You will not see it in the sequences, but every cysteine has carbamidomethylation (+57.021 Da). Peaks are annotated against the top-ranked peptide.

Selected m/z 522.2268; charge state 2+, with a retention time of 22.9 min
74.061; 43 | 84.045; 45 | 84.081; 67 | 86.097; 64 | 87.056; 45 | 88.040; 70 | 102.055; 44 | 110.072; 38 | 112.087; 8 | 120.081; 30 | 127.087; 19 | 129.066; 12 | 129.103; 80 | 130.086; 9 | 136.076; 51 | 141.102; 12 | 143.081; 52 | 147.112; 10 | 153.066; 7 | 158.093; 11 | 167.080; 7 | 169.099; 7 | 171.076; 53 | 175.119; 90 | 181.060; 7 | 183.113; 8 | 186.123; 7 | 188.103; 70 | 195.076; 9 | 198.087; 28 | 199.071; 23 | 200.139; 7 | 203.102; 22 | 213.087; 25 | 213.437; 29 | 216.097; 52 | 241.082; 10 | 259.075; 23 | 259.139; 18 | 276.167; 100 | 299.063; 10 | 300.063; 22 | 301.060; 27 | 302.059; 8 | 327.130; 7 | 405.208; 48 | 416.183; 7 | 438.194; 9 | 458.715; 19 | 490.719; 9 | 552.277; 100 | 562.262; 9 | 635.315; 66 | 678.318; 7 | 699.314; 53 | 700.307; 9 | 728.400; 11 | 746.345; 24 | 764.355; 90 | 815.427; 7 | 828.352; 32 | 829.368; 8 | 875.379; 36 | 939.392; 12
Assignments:
- 175.119: y1
- 276.167: y2
- 405.208: y3
- 552.277: y4
- 699.314: y5
- 828.352: y6
- 216.097: b2
- 158.093: y1-NH3
- 259.139: y2-NH3
- 635.315: y5-CH4SO
- 764.355: y6-CH4SO
- 198.087: b2-H2O
- 199.071: b2-NH3
- 327.130: b3-H2O
- 87.056: a1
- 188.103: a2
- 74.061: imm T
- 84.045: imm E-H2O
- 102.055: imm E
- 112.087: imm R-NH3
- 120.081: imm F
Shortlist:
- NTEM(+15.99)FETR 0.99
Modifications: oxidation on M4 | Calculated mass: 1042.4390 Da | Share of listed intensity explained: 52% | Cleavages seen: 6 of 7 | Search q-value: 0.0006 | Precursor neutral mass: 1042.439 Da | Residues whose order the peaks leave open: N1-T2

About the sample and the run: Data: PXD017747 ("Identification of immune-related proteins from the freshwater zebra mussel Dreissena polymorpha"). The sample is from Dreissena polymorpha. Protease used: trypsin. The instrument in this experiment was Q Exactive HF.